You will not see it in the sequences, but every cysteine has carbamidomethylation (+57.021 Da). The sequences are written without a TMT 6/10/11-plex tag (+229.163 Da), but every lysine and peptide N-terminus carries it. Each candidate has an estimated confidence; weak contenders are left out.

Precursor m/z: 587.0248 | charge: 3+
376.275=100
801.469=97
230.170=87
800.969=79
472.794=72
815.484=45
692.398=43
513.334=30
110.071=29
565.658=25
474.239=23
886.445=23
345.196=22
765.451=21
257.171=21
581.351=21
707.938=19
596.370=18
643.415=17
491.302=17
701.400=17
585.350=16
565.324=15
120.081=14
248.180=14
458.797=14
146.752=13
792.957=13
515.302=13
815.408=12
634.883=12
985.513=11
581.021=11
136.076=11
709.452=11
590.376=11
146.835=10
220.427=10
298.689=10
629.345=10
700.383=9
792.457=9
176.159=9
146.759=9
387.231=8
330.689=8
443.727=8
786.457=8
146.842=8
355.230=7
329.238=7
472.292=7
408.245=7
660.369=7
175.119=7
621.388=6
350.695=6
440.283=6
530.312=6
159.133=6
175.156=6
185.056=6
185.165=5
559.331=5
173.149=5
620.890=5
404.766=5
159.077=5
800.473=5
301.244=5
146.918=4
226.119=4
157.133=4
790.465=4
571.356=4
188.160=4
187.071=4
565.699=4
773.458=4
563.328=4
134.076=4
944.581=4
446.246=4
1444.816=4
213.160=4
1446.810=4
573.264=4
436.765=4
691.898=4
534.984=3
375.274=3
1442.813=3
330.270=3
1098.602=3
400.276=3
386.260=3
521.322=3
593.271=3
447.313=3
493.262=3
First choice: DEIKPQVDK
Probability correct: 99%
Also possible: n/a
Theoretical neutral mass: 1758.0496 Da
Intensity explained: 41%
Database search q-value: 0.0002
Protein match: Adenosylhomocysteinase (ahcY, A0A6P1ZNC1)
Organism: Oceanidesulfovibrio marinus
Precursor neutral mass: 1758.053 Da
Fragment annotation: 376.275 y1, 230.170 intact tag, 472.794 b4(2+), 815.484 y5, 692.398 b8(2+), 474.239 b2, 345.196 b1, 581.351 precursor-17(3+), 707.938 y8(2+), 643.415 y7(2+), 491.302 y2, 701.400 y4-17, 585.350 b6(2+), 634.883 b7(2+), 581.021 precursor-18(3+), 590.376 y3, 472.292 y8(3+), 408.245 y5(2+), 559.331 a3, 944.581 b4, 446.246 a2, 521.322 b5(2+)

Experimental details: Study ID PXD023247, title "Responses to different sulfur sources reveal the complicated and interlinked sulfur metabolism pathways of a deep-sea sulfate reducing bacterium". Taxon: Oceanidesulfovibrio marinus. Experimental condition: run type: fraction series; strain: CS1; material: cells. Enzyme used for proteolysis: trypsin. Recorded with HCD fragmentation (instrument: Q Exactive Plus).